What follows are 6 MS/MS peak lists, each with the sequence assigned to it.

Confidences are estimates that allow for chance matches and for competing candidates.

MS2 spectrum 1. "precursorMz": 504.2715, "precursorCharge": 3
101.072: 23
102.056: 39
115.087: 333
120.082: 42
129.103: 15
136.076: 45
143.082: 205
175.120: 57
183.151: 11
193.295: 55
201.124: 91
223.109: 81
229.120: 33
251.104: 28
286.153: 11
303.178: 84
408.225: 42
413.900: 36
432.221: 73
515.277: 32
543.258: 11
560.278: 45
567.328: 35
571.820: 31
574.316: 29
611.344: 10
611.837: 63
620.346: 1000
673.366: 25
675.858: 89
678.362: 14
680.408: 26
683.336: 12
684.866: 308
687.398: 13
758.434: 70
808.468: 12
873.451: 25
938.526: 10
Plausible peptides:
1) [Carbamyl]-VEPLRAELQEGAR [0.99]
Molecular formula: C63H107N21O22
Bond coverage: 10 of 12
From protein: Apolipoprotein A-I (APOA1, P02647)
Residues: 143-155
Residues whose order the peaks leave open: A6-E7, G11-A12
Matched peaks:
101.072: 23 [imm Q]
102.056: 39 [imm E]
115.087: 333 [a1]
120.082: 42 [unassigned]
129.103: 15 [unassigned]
136.076: 45 [unassigned]
143.082: 205 [b1]
175.120: 57 [y1]
183.151: 11 [unassigned]
193.295: 55 [unassigned]
201.124: 91 [unassigned]
223.109: 81 [unassigned]
229.120: 33 [unassigned]
251.104: 28 [unassigned]
286.153: 11 [y3-NH3]
303.178: 84 [y3]
408.225: 42 [unassigned]
413.900: 36 [y11^3]
432.221: 73 [y4]
515.277: 32 [y9^2]
543.258: 11 [y5-NH3]
560.278: 45 [y5]
567.328: 35 [internal PLRAE]
571.820: 31 [y10^2]
574.316: 29 [unassigned]
611.344: 10 [y11-H2O^2]
611.837: 63 [y11-NH3^2]
620.346: 1000 [y11^2]
673.366: 25 [y6]
675.858: 89 [y12-H2O^2]
678.362: 14 [unassigned]
680.408: 26 [internal PLRAEL]
683.336: 12 [unassigned]
684.866: 308 [y12^2]
687.398: 13 [unassigned]
758.434: 70 [unassigned]
808.468: 12 [unassigned]
873.451: 25 [y8]
938.526: 10 [unassigned]

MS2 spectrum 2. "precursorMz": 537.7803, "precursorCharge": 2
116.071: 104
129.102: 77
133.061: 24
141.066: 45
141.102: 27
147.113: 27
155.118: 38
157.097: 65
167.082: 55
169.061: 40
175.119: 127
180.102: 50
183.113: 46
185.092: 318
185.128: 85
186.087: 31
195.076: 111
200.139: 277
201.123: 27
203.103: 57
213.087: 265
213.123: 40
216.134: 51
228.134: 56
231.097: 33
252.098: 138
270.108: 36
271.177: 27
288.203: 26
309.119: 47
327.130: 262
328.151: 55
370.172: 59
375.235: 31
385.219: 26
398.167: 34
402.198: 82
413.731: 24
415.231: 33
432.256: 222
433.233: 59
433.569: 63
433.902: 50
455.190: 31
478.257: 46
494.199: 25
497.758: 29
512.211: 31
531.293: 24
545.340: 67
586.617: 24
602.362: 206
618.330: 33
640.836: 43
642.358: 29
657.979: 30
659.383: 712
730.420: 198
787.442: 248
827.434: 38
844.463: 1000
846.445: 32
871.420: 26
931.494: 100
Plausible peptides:
1) [Acetyl]-TSGGAGGLGSLR [0.99]
Molecular formula: C43H75N15O17
Bond coverage: 11 of 11
From protein: Desmin (DES, P17661)
Residues: 59-70
Residues whose order the peaks leave open: none
Matched peaks:
116.071: 104 [a1]
129.102: 77 [unassigned]
133.061: 24 [unassigned]
141.066: 45 [unassigned]
141.102: 27 [unassigned]
147.113: 27 [unassigned]
155.118: 38 [unassigned]
157.097: 65 [unassigned]
167.082: 55 [unassigned]
169.061: 40 [unassigned]
175.119: 127 [y1]
180.102: 50 [unassigned]
183.113: 46 [internal SL-H2O]
185.092: 318 [unassigned]
185.128: 85 [unassigned]
186.087: 31 [internal GGA]
195.076: 111 [unassigned]
200.139: 277 [unassigned]
201.123: 27 [internal SL]
203.103: 57 [a2]
213.087: 265 [b2-H2O]
213.123: 40 [unassigned]
216.134: 51 [unassigned]
228.134: 56 [internal GGL]
231.097: 33 [b2]
252.098: 138 [unassigned]
270.108: 36 [b3-H2O]
271.177: 27 [y2-NH3]
288.203: 26 [y2]
309.119: 47 [unassigned]
327.130: 262 [b4-H2O]
328.151: 55 [unassigned]
370.172: 59 [unassigned]
375.235: 31 [y3]
385.219: 26 [y9-H2O^2]
398.167: 34 [b5-H2O]
402.198: 82 [unassigned]
413.731: 24 [y10-H2O^2]
415.231: 33 [y4-NH3]
432.256: 222 [y4]
433.233: 59 [unassigned]
433.569: 63 [unassigned]
433.902: 50 [unassigned]
455.190: 31 [b6-H2O]
478.257: 46 [unassigned]
494.199: 25 [unassigned]
497.758: 29 [unassigned]
512.211: 31 [b7-H2O]
531.293: 24 [unassigned]
545.340: 67 [y5]
586.617: 24 [unassigned]
602.362: 206 [y6]
618.330: 33 [unassigned]
640.836: 43 [unassigned]
642.358: 29 [y7-NH3]
657.979: 30 [unassigned]
659.383: 712 [y7]
730.420: 198 [y8]
787.442: 248 [y9]
827.434: 38 [y10-NH3]
844.463: 1000 [y10]
846.445: 32 [unassigned]
871.420: 26 [unassigned]
931.494: 100 [y11]

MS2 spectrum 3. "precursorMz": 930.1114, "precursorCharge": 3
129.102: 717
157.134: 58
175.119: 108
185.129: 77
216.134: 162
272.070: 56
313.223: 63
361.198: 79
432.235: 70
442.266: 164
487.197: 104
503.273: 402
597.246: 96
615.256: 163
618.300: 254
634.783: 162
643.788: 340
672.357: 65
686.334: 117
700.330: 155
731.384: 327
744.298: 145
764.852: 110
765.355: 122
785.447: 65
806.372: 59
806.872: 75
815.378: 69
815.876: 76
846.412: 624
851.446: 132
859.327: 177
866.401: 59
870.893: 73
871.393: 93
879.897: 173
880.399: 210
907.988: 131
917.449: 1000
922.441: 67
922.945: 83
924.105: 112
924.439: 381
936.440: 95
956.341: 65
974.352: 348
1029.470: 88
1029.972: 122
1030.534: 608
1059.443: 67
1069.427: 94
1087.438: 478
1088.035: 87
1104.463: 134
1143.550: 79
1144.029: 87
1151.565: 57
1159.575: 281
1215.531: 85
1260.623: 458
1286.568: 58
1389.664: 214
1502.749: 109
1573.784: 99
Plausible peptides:
1) [Gln->pyro-Glu]-QC[Carbamidomethyl]SKQEDDIKALETELADLDAAWR [0.99]
Molecular formula: C118H186N32O44S
Bond coverage: 21 of 23
From protein: Structural maintenance of chromosomes protein 1B (SMC1B, Q8NDV3)
Residues: 325-348
Residues whose order the peaks leave open: Q1-C2, S3-K4
Matched peaks:
129.102: 717 [unassigned]
157.134: 58 [internal AL-CO]
175.119: 108 [y1]
185.129: 77 [internal AL]
216.134: 162 [internal SK]
272.070: 56 [b2]
313.223: 63 [internal IKA]
361.198: 79 [y2]
432.235: 70 [y3]
442.266: 164 [internal KALE]
487.197: 104 [b4]
503.273: 402 [y4]
597.246: 96 [b5-H2O]
615.256: 163 [b5]
618.300: 254 [y5]
634.783: 162 [b11-H2O^2]
643.788: 340 [b11^2]
672.357: 65 [unassigned]
686.334: 117 [y12-H2O^2]
700.330: 155 [b12^2]
731.384: 327 [y6]
744.298: 145 [b6]
764.852: 110 [b13^2]
765.355: 122 [b13^2 M+1]
785.447: 65 [unassigned]
806.372: 59 [b14-H2O^2]
806.872: 75 [b14-H2O^2 M+1]
815.378: 69 [b14^2]
815.876: 76 [b14^2 M+1]
846.412: 624 [y7]
851.446: 132 [y15^2]
859.327: 177 [b7]
866.401: 59 [unassigned]
870.893: 73 [b15-H2O^2]
871.393: 93 [b15-H2O^2 M+1]
879.897: 173 [b15^2]
880.399: 210 [b15^2 M+1]
907.988: 131 [y16^2]
917.449: 1000 [y8]
922.441: 67 [unassigned]
922.945: 83 [unassigned]
924.105: 112 [prec-H2O^3]
924.439: 381 [prec-NH3^3]
936.440: 95 [b16^2]
956.341: 65 [b8-H2O]
974.352: 348 [b8]
1029.470: 88 [b18^2]
1029.972: 122 [b18^2 M+1]
1030.534: 608 [y9]
1059.443: 67 [a9]
1069.427: 94 [b9-H2O]
1087.438: 478 [b9]
1088.035: 87 [unassigned]
1104.463: 134 [unassigned]
1143.550: 79 [unassigned]
1144.029: 87 [unassigned]
1151.565: 57 [y20^2]
1159.575: 281 [y10]
1215.531: 85 [b10]
1260.623: 458 [y11]
1286.568: 58 [b11]
1389.664: 214 [y12]
1502.749: 109 [y13]
1573.784: 99 [y14]

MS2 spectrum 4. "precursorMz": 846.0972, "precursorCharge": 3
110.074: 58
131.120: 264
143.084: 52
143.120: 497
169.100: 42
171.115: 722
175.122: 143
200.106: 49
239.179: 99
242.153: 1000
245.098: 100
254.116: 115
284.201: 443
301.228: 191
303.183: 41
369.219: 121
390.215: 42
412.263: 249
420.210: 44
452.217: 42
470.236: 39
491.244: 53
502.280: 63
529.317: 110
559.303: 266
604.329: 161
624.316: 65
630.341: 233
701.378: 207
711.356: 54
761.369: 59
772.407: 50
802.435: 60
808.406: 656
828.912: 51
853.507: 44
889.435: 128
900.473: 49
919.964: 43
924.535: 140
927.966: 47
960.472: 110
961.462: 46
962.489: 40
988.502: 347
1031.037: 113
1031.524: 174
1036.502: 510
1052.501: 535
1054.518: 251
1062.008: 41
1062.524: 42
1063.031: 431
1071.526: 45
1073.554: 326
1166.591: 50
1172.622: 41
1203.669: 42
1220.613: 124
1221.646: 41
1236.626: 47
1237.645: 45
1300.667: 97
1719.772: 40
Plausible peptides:
1) AVLQPSSPTPGHQALPM[Oxidation]PSSFSQR [0.99]
Molecular formula: C110H174N32O35S
Bond coverage: 12 of 23
From protein: Testis-specific protein 10-interacting protein (TSGA10IP, Q3SY00)
Residues: 121-144
Residues whose order the peaks leave open: A1-V2, P5-H12, A14-L15, P16-M17, S20-F21
Matched peaks:
110.074: 58 [imm H]
131.120: 264 [unassigned]
143.084: 52 [unassigned]
143.120: 497 [a2]
169.100: 42 [unassigned]
171.115: 722 [b2]
175.122: 143 [y1]
200.106: 49 [internal QA]
239.179: 99 [unassigned]
242.153: 1000 [internal LQ]
245.098: 100 [internal PM[Oxidation]]
254.116: 115 [unassigned]
284.201: 443 [b3]
301.228: 191 [unassigned]
303.183: 41 [y2]
369.219: 121 [unassigned]
390.215: 42 [y3]
412.263: 249 [b4]
420.210: 44 [unassigned]
452.217: 42 [unassigned]
470.236: 39 [unassigned]
491.244: 53 [internal PGHQA]
502.280: 63 [unassigned]
529.317: 110 [unassigned]
559.303: 266 [unassigned]
604.329: 161 [internal PGHQAL]
624.316: 65 [y5]
630.341: 233 [unassigned]
701.378: 207 [unassigned]
711.356: 54 [y6]
761.369: 59 [unassigned]
772.407: 50 [unassigned]
802.435: 60 [unassigned]
808.406: 656 [y7]
828.912: 51 [unassigned]
853.507: 44 [unassigned]
889.435: 128 [unassigned]
900.473: 49 [unassigned]
919.964: 43 [unassigned]
924.535: 140 [unassigned]
927.966: 47 [unassigned]
960.472: 110 [unassigned]
961.462: 46 [unassigned]
962.489: 40 [unassigned]
988.502: 347 [y9-CH4SO]
1031.037: 113 [unassigned]
1031.524: 174 [unassigned]
1036.502: 510 [unassigned]
1052.501: 535 [y9]
1054.518: 251 [y20-NH3^2]
1062.008: 41 [unassigned]
1062.524: 42 [unassigned]
1063.031: 431 [y20^2]
1071.526: 45 [unassigned]
1073.554: 326 [unassigned]
1166.591: 50 [unassigned]
1172.622: 41 [b12]
1203.669: 42 [unassigned]
1220.613: 124 [unassigned]
1221.646: 41 [unassigned]
1236.626: 47 [y11]
1237.645: 45 [unassigned]
1300.667: 97 [unassigned]
1719.772: 40 [unassigned]

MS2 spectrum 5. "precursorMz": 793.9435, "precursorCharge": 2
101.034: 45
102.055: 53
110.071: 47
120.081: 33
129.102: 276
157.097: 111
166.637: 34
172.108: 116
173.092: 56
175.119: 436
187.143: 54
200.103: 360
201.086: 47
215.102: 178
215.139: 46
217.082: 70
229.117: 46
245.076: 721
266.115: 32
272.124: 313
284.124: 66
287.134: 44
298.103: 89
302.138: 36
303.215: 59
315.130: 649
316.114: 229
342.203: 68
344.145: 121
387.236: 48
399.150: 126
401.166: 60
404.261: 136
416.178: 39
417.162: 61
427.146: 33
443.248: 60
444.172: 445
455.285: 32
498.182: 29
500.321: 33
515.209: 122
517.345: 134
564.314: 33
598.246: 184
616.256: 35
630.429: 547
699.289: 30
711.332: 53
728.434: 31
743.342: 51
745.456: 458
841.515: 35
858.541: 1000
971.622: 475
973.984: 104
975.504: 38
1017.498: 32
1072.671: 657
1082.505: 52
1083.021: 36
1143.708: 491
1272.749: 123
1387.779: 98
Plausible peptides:
1) [Carbamyl]-GVDEATIIDILTKR [0.99]
Molecular formula: C68H119N19O24
Bond coverage: 13 of 13
From protein: Annexin A1 (ANXA1, P04083)
Residues: 59-72
Residues whose order the peaks leave open: none
Matched peaks:
101.034: 45 [b1]
102.055: 53 [imm E]
110.071: 47 [unassigned]
120.081: 33 [unassigned]
129.102: 276 [unassigned]
157.097: 111 [unassigned]
166.637: 34 [unassigned]
172.108: 116 [a2]
173.092: 56 [internal AT]
175.119: 436 [y1]
187.143: 54 [internal TI-CO]
200.103: 360 [b2]
201.086: 47 [internal EA]
215.102: 178 [internal VD]
215.139: 46 [internal TI]
217.082: 70 [internal DE-CO]
229.117: 46 [internal ID]
245.076: 721 [internal DE]
266.115: 32 [unassigned]
272.124: 313 [unassigned]
284.124: 66 [unassigned]
287.134: 44 [a3]
298.103: 89 [internal DEA-H2O]
302.138: 36 [unassigned]
303.215: 59 [y2]
315.130: 649 [b3]
316.114: 229 [internal DEA]
342.203: 68 [internal IID]
344.145: 121 [internal VDE]
387.236: 48 [y3-NH3]
399.150: 126 [unassigned]
401.166: 60 [unassigned]
404.261: 136 [y3]
416.178: 39 [a4]
417.162: 61 [internal DEAT]
427.146: 33 [unassigned]
443.248: 60 [internal TIID]
444.172: 445 [b4]
455.285: 32 [internal IIDI]
498.182: 29 [unassigned]
500.321: 33 [y4-NH3]
515.209: 122 [b5]
517.345: 134 [y4]
564.314: 33 [unassigned]
598.246: 184 [b6-H2O]
616.256: 35 [b6]
630.429: 547 [y5]
699.289: 30 [unassigned]
711.332: 53 [b7-H2O]
728.434: 31 [y6-NH3]
743.342: 51 [unassigned]
745.456: 458 [y6]
841.515: 35 [y7-NH3]
858.541: 1000 [y7]
971.622: 475 [y8]
973.984: 104 [unassigned]
975.504: 38 [unassigned]
1017.498: 32 [unassigned]
1072.671: 657 [y9]
1082.505: 52 [unassigned]
1083.021: 36 [unassigned]
1143.708: 491 [y10]
1272.749: 123 [y11]
1387.779: 98 [y12]

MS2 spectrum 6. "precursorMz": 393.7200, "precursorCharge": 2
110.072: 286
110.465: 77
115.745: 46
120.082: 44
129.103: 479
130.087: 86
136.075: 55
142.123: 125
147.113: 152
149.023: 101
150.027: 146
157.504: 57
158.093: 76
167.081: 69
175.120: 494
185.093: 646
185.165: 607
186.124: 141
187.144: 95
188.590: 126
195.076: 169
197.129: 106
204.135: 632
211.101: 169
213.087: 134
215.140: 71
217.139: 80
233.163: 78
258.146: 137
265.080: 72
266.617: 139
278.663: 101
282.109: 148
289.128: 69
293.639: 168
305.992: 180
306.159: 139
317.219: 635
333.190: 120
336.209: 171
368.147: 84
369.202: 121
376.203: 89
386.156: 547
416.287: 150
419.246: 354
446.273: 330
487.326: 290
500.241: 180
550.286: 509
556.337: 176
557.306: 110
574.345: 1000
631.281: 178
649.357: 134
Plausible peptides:
1) DPSAVLGK [0.90]
Molecular formula: C34H59N9O12
Bond coverage: 7 of 7
From protein: Inositol 1,4,5-trisphosphate receptor-interacting protein-like 1 (ITPRIPL1, Q6GPH6)
Residues: 291-298
Residues whose order the peaks leave open: none
Matched peaks:
110.072: 286 [unassigned]
110.465: 77 [unassigned]
115.745: 46 [unassigned]
120.082: 44 [unassigned]
129.103: 479 [y1-H2O]
130.087: 86 [y1-NH3]
136.075: 55 [unassigned]
142.123: 125 [unassigned]
147.113: 152 [y1]
149.023: 101 [unassigned]
150.027: 146 [unassigned]
157.504: 57 [unassigned]
158.093: 76 [unassigned]
167.081: 69 [unassigned]
175.120: 494 [unassigned]
185.093: 646 [a2]
185.165: 607 [unassigned]
186.124: 141 [y2-H2O]
187.144: 95 [unassigned]
188.590: 126 [unassigned]
195.076: 169 [b2-H2O]
197.129: 106 [unassigned]
204.135: 632 [y2]
211.101: 169 [unassigned]
213.087: 134 [b2]
215.140: 71 [unassigned]
217.139: 80 [unassigned]
233.163: 78 [unassigned]
258.146: 137 [internal SAV]
265.080: 72 [unassigned]
266.617: 139 [unassigned]
278.663: 101 [unassigned]
282.109: 148 [b3-H2O]
289.128: 69 [unassigned]
293.639: 168 [unassigned]
305.992: 180 [unassigned]
306.159: 139 [unassigned]
317.219: 635 [y3]
333.190: 120 [unassigned]
336.209: 171 [y7^2]
368.147: 84 [unassigned]
369.202: 121 [unassigned]
376.203: 89 [unassigned]
386.156: 547 [unassigned]
416.287: 150 [y4]
419.246: 354 [unassigned]
446.273: 330 [unassigned]
487.326: 290 [y5]
500.241: 180 [unassigned]
550.286: 509 [unassigned]
556.337: 176 [unassigned]
557.306: 110 [unassigned]
574.345: 1000 [unassigned]
631.281: 178 [unassigned]
649.357: 134 [unassigned]

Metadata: The specimen is from Homo sapiens. Cleavage enzyme: trypsin. Frag. method: HCD.